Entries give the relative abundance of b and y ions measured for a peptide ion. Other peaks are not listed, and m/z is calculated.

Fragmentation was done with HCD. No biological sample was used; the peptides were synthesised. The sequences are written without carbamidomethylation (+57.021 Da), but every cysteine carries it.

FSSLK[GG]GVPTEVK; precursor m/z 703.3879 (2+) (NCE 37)
```
573.324 = 10000 [y5]
729.414 = 4700 [y7]
246.181 = 2300 [y2]
147.113 = 2000 [y1]
971.552 = 1899 [y8]
672.393 = 800 [y6]
235.108 = 700 [b2]
375.224 = 700 [y3]
476.271 = 700 [y4]
322.140 = 500 [b3]
833.452 = 400 [b7]
1171.668 = 400 [y10]
677.362 = 300 [b5]
1084.636 = 300 [y9]
435.224 = 200 [b4]
```

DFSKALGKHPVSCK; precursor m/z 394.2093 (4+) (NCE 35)
```
590.297 = 10000 [y5]
394.175 = 7812 [y3]
295.652 = 6562 [y5^2]
548.800 = 5781 [y10^2]
456.740 = 3594 [y8^2]
437.912 = 2812 [y12^3]
493.244 = 2812 [y4]
513.282 = 2500 [y9^2]
147.113 = 2344 [y1]
307.143 = 2344 [y2]
364.181 = 2188 [y6^2]
727.356 = 1562 [y6]
263.103 = 938 [b2]
408.901 = 781 [y11^3]
912.472 = 781 [y8]
486.934 = 625 [y13^3]
612.848 = 469 [y11^2]
656.364 = 312 [y12^2]
428.229 = 156 [y7^2]
478.230 = 156 [b4]
```

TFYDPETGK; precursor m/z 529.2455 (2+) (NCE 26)
```
809.368 = 10000 [y7]
531.277 = 4299 [y5]
249.123 = 3401 [b2]
646.304 = 1801 [y6]
305.182 = 400 [y3]
478.722 = 400 [y8^2]
956.436 = 400 [y8]
412.187 = 200 [b3]
527.214 = 200 [b4]
204.134 = 100 [y2]
405.187 = 100 [y7^2]
```

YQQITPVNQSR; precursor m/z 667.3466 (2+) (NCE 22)
```
700.374 = 10000 [y6]
801.421 = 8599 [y7]
1042.564 = 6699 [y9]
292.129 = 6299 [b2]
420.188 = 4900 [b3]
914.505 = 4299 [y8]
533.272 = 2800 [b4]
634.320 = 2600 [b5]
521.786 = 1899 [y9^2]
504.252 = 900 [y4]
585.815 = 700 [y10^2]
350.690 = 500 [y6^2]
262.151 = 300 [y2]
390.210 = 300 [y3]
830.441 = 300 [b7]
401.214 = 200 [y7^2]
603.321 = 100 [y5]
1072.542 = 100 [b9]
```

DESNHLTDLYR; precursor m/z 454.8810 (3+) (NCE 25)
```
559.783 = 10000 [y9^2]
667.341 = 2900 [y5]
459.246 = 2200 [y7^2]
245.077 = 2000 [b2]
566.293 = 2000 [y4]
451.266 = 1500 [y3]
780.425 = 1500 [y6]
338.182 = 1300 [y2]
516.267 = 1000 [y8^2]
624.304 = 800 [y10^2]
175.119 = 400 [y1]
583.211 = 300 [b5]
917.484 = 300 [y7]
226.137 = 200 [y3^2]
696.295 = 100 [b6]
912.369 = 100 [b8]
```

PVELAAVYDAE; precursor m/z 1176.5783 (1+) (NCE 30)
```
581.329 = 10000 [b6]
326.171 = 7900 [b3]
439.255 = 5098 [b4]
510.292 = 4900 [b5]
197.128 = 2300 [b2]
680.398 = 1899 [b7]
497.188 = 500 [y4]
219.098 = 400 [y2]
843.461 = 400 [b8]
148.060 = 300 [y1]
958.488 = 300 [b9]
```

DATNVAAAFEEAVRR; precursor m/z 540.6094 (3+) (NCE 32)
```
560.299 = 10000 [y10^2]
666.855 = 5000 [y12^2]
717.378 = 5000 [y13^2]
609.833 = 4099 [y11^2]
524.780 = 3201 [y9^2]
187.071 = 1500 [b2]
489.262 = 1100 [y8^2]
175.119 = 600 [y1]
288.119 = 500 [b3]
402.162 = 300 [b4]
453.743 = 300 [y7^2]
501.230 = 300 [b5]
315.688 = 200 [y5^2]
501.326 = 200 [y4]
630.368 = 200 [y5]
251.166 = 100 [y4^2]
759.411 = 100 [y6]
```

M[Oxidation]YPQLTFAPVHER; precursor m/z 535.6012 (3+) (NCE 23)
```
647.849 = 10000 [y11^2]
637.342 = 2000 [y5]
311.106 = 1801 [b2]
319.174 = 1100 [y5^2]
708.379 = 400 [y6]
729.380 = 400 [y12^2]
855.447 = 400 [y7]
354.693 = 300 [y6^2]
956.495 = 300 [y8]
1069.579 = 300 [y9]
428.227 = 200 [y7^2]
441.220 = 200 [y3]
478.751 = 200 [y8^2]
540.289 = 200 [y4]
599.322 = 200 [y10^2]
649.301 = 200 [b5]
750.349 = 200 [b6]
897.417 = 200 [b7]
968.455 = 200 [b8]
175.119 = 100 [y1]
```

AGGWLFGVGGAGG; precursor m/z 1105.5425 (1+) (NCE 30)
```
372.167 = 10000 [b4]
485.251 = 9199 [b5]
621.299 = 9102 [y8]
689.341 = 7402 [b7]
788.409 = 7002 [b8]
474.231 = 6899 [y7]
632.319 = 6001 [b6]
318.141 = 5400 [y5]
845.430 = 2400 [b9]
417.209 = 2200 [y6]
734.383 = 1899 [y9]
186.087 = 1801 [b3]
973.489 = 1600 [b11]
902.452 = 1300 [b10]
261.119 = 1100 [y4]
204.098 = 800 [y3]
133.061 = 600 [y2]
```

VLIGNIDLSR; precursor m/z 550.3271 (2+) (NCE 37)
```
774.410 = 10000 [y7]
887.495 = 7900 [y8]
213.160 = 4600 [b2]
375.235 = 3601 [y3]
490.262 = 2000 [y4]
717.389 = 1600 [y6]
175.119 = 1100 [y1]
603.346 = 1000 [y5]
1000.579 = 700 [y9]
262.151 = 600 [y2]
```